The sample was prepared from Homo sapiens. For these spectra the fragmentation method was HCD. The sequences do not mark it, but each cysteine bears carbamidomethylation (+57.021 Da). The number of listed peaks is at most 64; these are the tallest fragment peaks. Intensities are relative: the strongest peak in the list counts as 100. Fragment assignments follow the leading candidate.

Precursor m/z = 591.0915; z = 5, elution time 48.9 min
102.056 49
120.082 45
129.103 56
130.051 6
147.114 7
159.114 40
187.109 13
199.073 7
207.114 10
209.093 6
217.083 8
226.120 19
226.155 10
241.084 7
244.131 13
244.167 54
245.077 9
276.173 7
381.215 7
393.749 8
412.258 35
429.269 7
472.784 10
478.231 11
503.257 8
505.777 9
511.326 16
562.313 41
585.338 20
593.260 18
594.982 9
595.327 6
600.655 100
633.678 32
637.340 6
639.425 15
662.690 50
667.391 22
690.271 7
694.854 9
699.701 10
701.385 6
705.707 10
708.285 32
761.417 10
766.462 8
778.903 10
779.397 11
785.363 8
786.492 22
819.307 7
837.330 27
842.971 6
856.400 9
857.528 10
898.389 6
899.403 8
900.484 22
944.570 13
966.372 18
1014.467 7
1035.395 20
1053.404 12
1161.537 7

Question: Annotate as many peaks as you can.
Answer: E immonium at 102.056; F immonium at 120.082; y1-H2O at 129.103; y1 at 147.114; internal SV-CO at 159.114; internal SV at 187.109; internal ES-H2O at 199.073; internal ES at 217.083; b2-H2O at 226.120; y2-H2O at 226.155; b2 at 244.131; y2 at 244.167; internal DE at 245.077; internal FK at 276.173; y7^2 at 393.749; y4 at 412.258; y8^2 at 429.269; y9^2 at 472.784; b4 at 478.231; y5 at 511.326; y17^3 at 562.313; b5 at 593.260; y18^3 at 600.655; y19^3 at 633.678; y6 at 639.425; y20^3 at 662.690; b6-H2O at 690.271; y21^3 at 705.707; b6 at 708.285; y7 at 786.492; b7 at 837.330; y17^2 at 842.971; y8 at 857.528; y18^2 at 900.484; y9 at 944.570; b8 at 966.372; b9-H2O at 1035.395; b9 at 1053.404

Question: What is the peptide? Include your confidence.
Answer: DKSFDDEESVDGNRPSSAASAFKVPAPK, probability 0.99

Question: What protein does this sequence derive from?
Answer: CLIP-associating protein 2 (CLASP2, O75122), residues 6 to 33.

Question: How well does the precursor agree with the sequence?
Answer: Referenced to the computed m/z of 591.0862, the error is +9.0 ppm.

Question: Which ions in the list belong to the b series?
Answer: b2, b4, b5, b6, b7, b8 and b9.

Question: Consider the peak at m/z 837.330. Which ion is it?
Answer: For m/z 837.330, the assignment is b7: the first 7 residues (DKSFDDE), charge 1+.